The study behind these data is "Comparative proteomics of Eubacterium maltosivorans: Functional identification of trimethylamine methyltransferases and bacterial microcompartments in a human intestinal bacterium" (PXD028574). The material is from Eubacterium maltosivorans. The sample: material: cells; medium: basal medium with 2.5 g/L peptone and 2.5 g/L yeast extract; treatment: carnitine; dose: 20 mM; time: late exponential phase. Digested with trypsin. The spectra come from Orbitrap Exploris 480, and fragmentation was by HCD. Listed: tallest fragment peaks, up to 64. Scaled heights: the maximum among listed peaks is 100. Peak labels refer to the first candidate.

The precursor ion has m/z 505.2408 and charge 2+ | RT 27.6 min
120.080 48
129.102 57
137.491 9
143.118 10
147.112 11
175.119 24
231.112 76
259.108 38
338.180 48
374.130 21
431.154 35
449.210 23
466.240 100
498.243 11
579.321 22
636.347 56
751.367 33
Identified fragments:
175.12	y1
338.18	y2
466.24	y3
579.32	y4
636.35	y5
751.37	y6
259.11	b2
374.13	b3
431.15	b4
449.21	y3-NH3
231.11	a2
120.08	Imm-F
Hits:
- [-17.0265]-QFDGLQYR, probability 99%
Modifications: cyclisation to pyroglutamate on the N-terminus
Molecular formula: C46H64N12O14
Monoisotopic mass: 1008.4665 Da
Cleavages seen: 6 of 7
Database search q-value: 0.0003
Stretches of unproven order: Q1-F2